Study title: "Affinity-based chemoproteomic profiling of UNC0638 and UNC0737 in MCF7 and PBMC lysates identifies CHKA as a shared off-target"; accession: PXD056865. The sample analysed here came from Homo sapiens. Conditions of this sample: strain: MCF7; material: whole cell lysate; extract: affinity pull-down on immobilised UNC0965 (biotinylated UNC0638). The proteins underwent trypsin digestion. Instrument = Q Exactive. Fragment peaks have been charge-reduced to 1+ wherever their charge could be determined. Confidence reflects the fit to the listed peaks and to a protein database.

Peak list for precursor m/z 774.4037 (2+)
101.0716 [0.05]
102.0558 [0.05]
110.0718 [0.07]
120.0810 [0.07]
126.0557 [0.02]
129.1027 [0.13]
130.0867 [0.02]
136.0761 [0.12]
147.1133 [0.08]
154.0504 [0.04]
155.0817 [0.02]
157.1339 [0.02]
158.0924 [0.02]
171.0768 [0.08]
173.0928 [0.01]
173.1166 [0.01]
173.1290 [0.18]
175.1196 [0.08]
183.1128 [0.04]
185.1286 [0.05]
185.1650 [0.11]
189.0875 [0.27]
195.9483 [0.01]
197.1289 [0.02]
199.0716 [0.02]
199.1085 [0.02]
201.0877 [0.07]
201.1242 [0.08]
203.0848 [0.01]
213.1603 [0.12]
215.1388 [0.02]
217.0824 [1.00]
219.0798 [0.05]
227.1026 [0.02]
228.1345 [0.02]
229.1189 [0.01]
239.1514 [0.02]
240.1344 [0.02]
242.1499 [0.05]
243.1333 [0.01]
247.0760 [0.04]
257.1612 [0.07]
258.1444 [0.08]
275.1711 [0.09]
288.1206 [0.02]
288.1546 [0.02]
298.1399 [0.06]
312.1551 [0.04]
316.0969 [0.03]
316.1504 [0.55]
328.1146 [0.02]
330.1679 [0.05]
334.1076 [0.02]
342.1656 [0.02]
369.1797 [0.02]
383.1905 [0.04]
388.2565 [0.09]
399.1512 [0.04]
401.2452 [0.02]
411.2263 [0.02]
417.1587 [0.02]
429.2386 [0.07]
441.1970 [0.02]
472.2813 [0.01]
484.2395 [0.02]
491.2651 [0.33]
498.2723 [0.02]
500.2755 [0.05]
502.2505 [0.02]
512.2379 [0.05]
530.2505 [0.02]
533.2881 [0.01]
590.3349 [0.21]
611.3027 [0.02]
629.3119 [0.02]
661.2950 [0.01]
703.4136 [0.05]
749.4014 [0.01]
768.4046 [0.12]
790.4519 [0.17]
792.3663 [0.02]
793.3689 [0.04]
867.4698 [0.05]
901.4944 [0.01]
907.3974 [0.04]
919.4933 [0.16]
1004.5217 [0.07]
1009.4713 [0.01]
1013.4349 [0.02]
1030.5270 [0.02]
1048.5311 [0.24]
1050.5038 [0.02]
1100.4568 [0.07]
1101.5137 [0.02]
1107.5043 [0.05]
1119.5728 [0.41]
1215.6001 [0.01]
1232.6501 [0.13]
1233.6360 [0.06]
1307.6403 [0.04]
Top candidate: SEVLAEESIVCLQK - very strong
PTMs: none
Chemical formula: C66H114N16O24S
Calculated monoisotopic mass: 1546.7913 Da
Precursor error: +1.0 ppm
Share of listed intensity explained: 74%
Backbone bonds with an ion: 12 of 13
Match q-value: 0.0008
Order not fixed by the main ion series: S1-E2
Annotation:
immonium Q: 101.0716
immonium E: 102.0558
y1-H2O: 129.1027
y1-NH3: 130.0867
y1: 147.1133
internal LA-CO: 157.1339
internal AE-CO: 173.0928
internal SI-CO: 173.1290
internal SI-H2O: 183.1128
internal LA: 185.1286
internal VL-CO: 185.1650
a2: 189.0875
b2-H2O: 199.0716
internal AE: 201.0877
internal SI: 201.1242
internal VC: 203.0848
internal VL: 213.1603
b2: 217.0824
internal EV: 229.1189
internal LQ: 242.1499
y2-H2O: 257.1612
y2-NH3: 258.1444
y2: 275.1711
a3: 288.1546
b3-H2O: 298.1399
internal ESI-H2O: 312.1551
b3: 316.1504
internal ESI: 330.1679
y3: 388.2565
b4-H2O: 411.2263
internal AEES: 417.1587
b4: 429.2386
y4: 491.2651
b5: 500.2755
y5: 590.3349
b6-H2O: 611.3027
b6: 629.3119
y6: 703.4136
y7: 790.4519
y8-H2O: 901.4944
y8: 919.4933
y9-H2O: 1030.5270
y9: 1048.5311
y10: 1119.5728
y11: 1232.6501